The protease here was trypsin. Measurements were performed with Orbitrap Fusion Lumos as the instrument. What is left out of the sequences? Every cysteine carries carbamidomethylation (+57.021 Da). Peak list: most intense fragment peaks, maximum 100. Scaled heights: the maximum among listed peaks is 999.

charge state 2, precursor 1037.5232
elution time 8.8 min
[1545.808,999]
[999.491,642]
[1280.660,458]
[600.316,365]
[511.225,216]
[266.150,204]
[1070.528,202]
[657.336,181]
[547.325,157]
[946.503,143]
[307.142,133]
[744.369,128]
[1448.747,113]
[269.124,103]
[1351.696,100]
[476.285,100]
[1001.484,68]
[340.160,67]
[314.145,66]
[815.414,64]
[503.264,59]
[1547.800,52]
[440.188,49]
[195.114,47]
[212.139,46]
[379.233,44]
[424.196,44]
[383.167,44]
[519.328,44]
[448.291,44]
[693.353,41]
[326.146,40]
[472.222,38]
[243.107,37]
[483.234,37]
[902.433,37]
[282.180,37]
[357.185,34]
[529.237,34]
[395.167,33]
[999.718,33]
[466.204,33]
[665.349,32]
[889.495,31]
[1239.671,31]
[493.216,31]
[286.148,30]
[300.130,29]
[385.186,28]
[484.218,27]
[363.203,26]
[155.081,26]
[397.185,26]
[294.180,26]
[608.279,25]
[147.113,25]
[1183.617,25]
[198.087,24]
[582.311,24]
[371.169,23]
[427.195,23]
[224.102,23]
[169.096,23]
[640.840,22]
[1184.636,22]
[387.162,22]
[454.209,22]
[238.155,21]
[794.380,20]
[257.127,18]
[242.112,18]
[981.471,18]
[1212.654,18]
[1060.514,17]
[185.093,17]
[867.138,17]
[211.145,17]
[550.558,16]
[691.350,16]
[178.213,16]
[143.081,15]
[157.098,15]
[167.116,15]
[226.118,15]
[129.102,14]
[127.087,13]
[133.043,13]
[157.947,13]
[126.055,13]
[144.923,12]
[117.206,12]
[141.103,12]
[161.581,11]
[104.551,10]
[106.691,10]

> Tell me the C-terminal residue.
Lysine, i.e. K.

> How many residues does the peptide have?
Residues: 24.

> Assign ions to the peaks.
| m/z | ion |
|---|---|
| 147.113 | y1 |
| 307.142 | y2 |
| 503.264 | y4 |
| 600.316 | y5 |
| 657.336 | y6 |
| 744.369 | y7 |
| 815.414 | y8 |
| 902.433 | y9 |
| 999.491 | y10 |
| 1070.528 | y11 |
| 1183.617 | y12 |
| 1280.660 | y13 |
| 640.840 | y13++ |
| 1351.696 | y14 |
| 1448.747 | y15 |
| 1545.808 | y16 |
| 143.081 | b2 |
| 257.127 | b4 |
| 314.145 | b5 |
| 385.186 | b6 |
| 529.237 | b8 |
| 794.380 | b11 |
| 129.102 | y1-H2O |
| 981.471 | y10-H2O |
| 424.196 | b7-H2O |
| 511.225 | b8-H2O |
| 608.279 | b9-H2O |
| 357.185 | a6 |
| 127.087 | internal-GP-CO |
| 141.103 | internal-PA-CO |
| 155.081 | internal-GP |
| 157.098 | internal-SP-CO |
| 167.116 | internal-PP-CO |
| 169.096 | internal-PA |
| 185.093 | internal-SP |
| 195.114 | internal-PP |
| 211.145 | internal-PL |
| 224.102 | internal-GSP-H2O |
| 242.112 | internal-GSP |
| 243.107 | internal-AGGG |
| 266.150 | internal-PPA |
| 282.180 | internal-APL |
| 294.180 | internal-PPV |
| 363.203 | internal-PPAP |
| 379.233 | internal-PAPL |
| 454.209 | internal-PPVC |
| 476.285 | internal-PPAPL |
| 547.325 | internal-PPAPLA |
| 133.043 | C(cam) immonium |

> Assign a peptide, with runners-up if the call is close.
AAGGGAGSPPAPLAPSASGPPVCK
Estimated confidence: confident

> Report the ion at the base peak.
m/z 1545.808: y16, the last 16 residues (PPAPLAPSASGPPVCK), charge 1+.

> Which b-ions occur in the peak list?
b2, b4, b5, b6, b8 and b11.